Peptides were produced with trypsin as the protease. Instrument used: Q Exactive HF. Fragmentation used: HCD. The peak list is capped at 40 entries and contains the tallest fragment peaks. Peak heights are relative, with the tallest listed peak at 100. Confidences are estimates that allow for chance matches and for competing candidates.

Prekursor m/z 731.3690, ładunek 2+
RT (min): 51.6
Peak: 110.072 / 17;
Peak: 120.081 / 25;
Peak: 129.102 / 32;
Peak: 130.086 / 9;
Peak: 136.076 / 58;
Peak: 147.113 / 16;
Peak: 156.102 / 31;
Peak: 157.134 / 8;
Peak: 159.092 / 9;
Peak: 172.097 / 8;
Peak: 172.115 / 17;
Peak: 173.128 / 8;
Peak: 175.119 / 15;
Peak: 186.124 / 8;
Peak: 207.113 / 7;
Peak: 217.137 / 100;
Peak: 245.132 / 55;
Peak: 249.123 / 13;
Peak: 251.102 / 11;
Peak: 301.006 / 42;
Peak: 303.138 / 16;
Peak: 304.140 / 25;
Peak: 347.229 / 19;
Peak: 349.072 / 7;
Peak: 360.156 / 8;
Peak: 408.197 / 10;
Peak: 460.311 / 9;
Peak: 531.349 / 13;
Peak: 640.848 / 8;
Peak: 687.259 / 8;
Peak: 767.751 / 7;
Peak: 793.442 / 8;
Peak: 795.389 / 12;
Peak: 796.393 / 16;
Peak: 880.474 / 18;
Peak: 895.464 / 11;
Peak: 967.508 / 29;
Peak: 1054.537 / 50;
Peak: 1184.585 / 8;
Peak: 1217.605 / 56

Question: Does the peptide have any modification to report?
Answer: Yes, it has lactylation on K11.

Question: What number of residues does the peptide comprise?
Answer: 12 residues in total.

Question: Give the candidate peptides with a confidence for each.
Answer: MLYSSSFDALK[Lactyl]K
Confidence: fairly confident

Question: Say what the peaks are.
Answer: 120.08 is immonium F, 129.10 is y1-H2O, 130.09 is y1-NH3, 136.08 is immonium Y, 147.11 is y1, 217.14 is a2, 245.13 is b2, 251.10 is int YS, 347.23 is y2, 408.20 is b3, 460.31 is y3, 531.35 is y4, 793.44 is y6, 880.47 is y7, 967.51 is y8, 1054.54 is y9, 1217.61 is y10

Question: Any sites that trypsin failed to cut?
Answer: None.